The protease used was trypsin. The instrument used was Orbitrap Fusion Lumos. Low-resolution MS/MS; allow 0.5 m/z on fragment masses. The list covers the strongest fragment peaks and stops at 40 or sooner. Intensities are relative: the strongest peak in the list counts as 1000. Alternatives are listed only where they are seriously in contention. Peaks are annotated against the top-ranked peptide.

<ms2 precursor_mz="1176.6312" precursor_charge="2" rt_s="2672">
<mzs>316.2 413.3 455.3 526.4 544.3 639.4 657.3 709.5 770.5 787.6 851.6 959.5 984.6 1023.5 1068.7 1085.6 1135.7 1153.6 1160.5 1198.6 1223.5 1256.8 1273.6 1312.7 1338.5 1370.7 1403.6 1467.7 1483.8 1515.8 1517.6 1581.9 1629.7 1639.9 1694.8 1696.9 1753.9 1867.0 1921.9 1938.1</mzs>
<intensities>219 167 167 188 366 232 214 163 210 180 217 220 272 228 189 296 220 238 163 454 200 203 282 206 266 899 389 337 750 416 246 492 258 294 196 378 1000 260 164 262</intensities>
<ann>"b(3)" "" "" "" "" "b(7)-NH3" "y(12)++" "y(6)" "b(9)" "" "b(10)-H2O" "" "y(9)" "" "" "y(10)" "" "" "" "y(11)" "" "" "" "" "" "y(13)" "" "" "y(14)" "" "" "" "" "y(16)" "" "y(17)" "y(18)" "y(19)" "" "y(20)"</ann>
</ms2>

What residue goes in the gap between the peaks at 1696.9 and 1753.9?
With a residue mass of 57.0, glycine (G) matches the gap of 57.0.

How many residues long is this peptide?
24 residues long.

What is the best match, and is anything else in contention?
1) TTLVALGGGVIGDITGFAAATYQR (firm)

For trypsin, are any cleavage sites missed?
No, none.